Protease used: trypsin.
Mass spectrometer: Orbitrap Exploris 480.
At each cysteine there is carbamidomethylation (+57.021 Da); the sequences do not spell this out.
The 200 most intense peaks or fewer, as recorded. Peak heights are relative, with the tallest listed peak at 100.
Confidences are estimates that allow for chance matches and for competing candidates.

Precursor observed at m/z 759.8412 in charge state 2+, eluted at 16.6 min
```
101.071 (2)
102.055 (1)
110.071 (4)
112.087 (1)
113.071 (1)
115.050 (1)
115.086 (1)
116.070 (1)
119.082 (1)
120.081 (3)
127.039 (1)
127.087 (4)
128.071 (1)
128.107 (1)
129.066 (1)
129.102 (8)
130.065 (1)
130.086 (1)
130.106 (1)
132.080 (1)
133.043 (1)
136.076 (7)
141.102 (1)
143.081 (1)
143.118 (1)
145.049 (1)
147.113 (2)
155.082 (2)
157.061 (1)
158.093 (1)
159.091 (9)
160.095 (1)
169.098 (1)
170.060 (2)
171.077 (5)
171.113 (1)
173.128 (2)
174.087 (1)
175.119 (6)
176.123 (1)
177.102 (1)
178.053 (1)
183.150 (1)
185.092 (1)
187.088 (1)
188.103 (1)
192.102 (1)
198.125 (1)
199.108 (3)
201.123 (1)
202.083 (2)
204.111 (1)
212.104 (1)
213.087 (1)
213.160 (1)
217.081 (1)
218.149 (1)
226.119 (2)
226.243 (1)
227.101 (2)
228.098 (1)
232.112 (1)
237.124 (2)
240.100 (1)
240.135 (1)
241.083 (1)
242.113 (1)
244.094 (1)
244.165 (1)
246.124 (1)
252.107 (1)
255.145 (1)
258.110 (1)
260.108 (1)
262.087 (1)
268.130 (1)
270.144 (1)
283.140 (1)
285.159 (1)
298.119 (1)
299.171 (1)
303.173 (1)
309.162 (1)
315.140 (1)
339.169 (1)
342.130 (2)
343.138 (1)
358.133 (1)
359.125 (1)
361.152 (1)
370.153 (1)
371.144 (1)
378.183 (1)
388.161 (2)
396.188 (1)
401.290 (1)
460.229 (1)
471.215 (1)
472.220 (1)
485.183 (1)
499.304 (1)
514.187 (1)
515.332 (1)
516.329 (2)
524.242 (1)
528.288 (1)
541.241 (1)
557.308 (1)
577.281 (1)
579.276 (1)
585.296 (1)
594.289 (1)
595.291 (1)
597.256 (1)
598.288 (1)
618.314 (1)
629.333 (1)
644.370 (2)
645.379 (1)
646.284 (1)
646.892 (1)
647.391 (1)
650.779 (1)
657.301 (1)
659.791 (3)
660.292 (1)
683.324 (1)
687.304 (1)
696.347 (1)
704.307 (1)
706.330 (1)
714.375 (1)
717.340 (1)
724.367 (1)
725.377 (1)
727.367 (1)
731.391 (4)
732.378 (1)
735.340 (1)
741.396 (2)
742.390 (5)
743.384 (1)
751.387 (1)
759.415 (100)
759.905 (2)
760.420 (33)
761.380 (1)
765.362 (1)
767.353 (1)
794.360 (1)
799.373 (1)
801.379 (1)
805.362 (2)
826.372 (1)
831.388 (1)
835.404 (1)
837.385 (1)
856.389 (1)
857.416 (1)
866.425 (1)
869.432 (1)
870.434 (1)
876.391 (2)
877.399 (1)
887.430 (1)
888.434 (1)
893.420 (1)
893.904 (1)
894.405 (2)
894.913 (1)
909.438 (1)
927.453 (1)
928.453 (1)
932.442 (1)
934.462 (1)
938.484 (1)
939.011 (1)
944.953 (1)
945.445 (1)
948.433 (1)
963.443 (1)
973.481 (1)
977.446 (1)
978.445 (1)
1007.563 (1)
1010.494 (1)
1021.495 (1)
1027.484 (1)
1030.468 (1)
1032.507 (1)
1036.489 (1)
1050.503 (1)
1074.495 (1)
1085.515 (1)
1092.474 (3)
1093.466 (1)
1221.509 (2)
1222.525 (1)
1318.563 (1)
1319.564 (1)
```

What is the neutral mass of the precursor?
Applying (m/z − 1.00728) × 2 yields 1517.668 Da.

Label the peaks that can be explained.
y1 147.11
y2 218.15
y3 378.18
y4 541.24
y5 704.31
y6 805.36
y7 876.39
y8 977.45
y9 1092.47
y10 1221.51
y11 1318.56
y11++ 659.79
b2 201.12
y1-H2O 129.10
y1-NH3 130.09
y3-NH3 361.15
y11-H2O++ 650.78
b5-H2O 524.24
a2 173.13
imm E 102.06
imm C(cam) 133.04
imm Y 136.08
y1-H2O M+1 130.11
y11++ M+1 660.29
y7 M+1 877.40
y8 M+1 978.45
y11 M+1 1319.56

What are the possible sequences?
1. VTPEDTATYYCAK (99%)

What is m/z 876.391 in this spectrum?
m/z 876.391 is labelled y7, which refers to the last 7 residues (ATYYCAK), charge 1+.

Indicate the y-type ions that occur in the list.
y1, y2, y3, y4, y5, y6, y7, y8, y9, y10 and y11.

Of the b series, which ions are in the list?
b2.

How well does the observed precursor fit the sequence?
That is an error of -1.9 ppm, since the calculated m/z is 759.8427.